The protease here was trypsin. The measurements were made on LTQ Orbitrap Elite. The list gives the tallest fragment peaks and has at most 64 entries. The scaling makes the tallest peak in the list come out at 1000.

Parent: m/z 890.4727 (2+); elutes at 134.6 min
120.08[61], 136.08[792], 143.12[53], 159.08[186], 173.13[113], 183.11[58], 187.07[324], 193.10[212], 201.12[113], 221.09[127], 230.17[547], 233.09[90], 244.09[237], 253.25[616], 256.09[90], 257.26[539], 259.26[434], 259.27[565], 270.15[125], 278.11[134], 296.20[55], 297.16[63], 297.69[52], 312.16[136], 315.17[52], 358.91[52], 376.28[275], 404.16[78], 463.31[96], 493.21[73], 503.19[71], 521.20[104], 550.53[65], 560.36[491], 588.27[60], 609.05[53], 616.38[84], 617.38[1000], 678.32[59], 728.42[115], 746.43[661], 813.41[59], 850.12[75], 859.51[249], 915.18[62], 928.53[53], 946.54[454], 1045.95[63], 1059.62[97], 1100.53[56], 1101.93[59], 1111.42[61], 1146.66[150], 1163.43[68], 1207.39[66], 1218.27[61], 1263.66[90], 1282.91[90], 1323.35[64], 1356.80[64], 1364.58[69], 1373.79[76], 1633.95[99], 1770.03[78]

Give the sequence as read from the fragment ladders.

In neutral form, the 2+ precursor at m/z 890.4727 has a mass of 1778.931 Da.

From the C-terminus, the y series, with water plus one proton (19.018) as its origin:
y1 376.28: +357.26 = K(+229.16)
y2 463.31: +87.03 = S
y3 560.36: +97.05 = P
y4 617.38: +57.02 = G
y5 746.43: +129.05 = E
y6 859.51: +113.08 = L/I
y7 946.54: +87.03 = S
y8 1059.62: +113.08 = L/I
y9 1146.66: +87.04 = S
y? 1373.79: +227.13 = maybe A + R, or L/I + N, or Q + V; order not shown
What is left from the last y ion to MH+: 406.15 = a gap of unknown composition

Reading from the N-terminal end, the b series starts at a proton (1.007):
b? 187.07: +186.06 = maybe W, or A + D, or E + G; order not shown
b? 244.09: +57.02 = G
b? 521.20: +277.11 = maybe N + Y; order not shown

Given the precursor mass, the b ion at 244.09 and the y ion at 1373.79 break bonds that are 163.07 apart: Y
Given the precursor mass, the b ion at 521.20 and the y ion at 1373.79 break bonds that are 114.04 apart: tentatively N, or G + G
Given the precursor mass, the b ion at 521.20 and the y ion at 1146.66 break bonds that are 113.09 apart: L/I

Sequence with mass gaps: <gap 186.06>GY<gap 114.04>LSLSLEGPSK[TMT6plex]. Leu and Ile weigh the same, so both are written L.

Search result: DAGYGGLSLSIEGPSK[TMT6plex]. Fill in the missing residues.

DA weighs 186.064, for the gap of 186.06.
GG weighs 114.043, for the gap of 114.04.
Whole peptide: calculated 1778.925 Da, measured 1778.931.

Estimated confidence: very high, 99%
Peak identities: 376.28 y1 +K[TMT6plex], 463.31 y2 +S, 560.36 y3 +P, 617.38 y4 +G, 746.43 y5 +E, 859.51 y6 +I, 946.54 y7 +S, 1059.62 y8 +L, 1146.66 y9 +S, 1373.79 y12 +GGL, 187.07 b2 +DA, 244.09 b3 +G, 521.20 b6 +YGG, 728.42 y5-H2O, 928.53 y7-H2O, 503.19 b6-H2O, 159.08 a2, 493.21 a6, 173.13 LS-CO internal, 183.11 LS-H2O internal, 193.10 GY-CO internal, 201.12 LS internal, 221.09 GY internal, 278.11 GYG internal, 315.17 GGLS internal, 136.08 immonium Y, 230.17 intact tag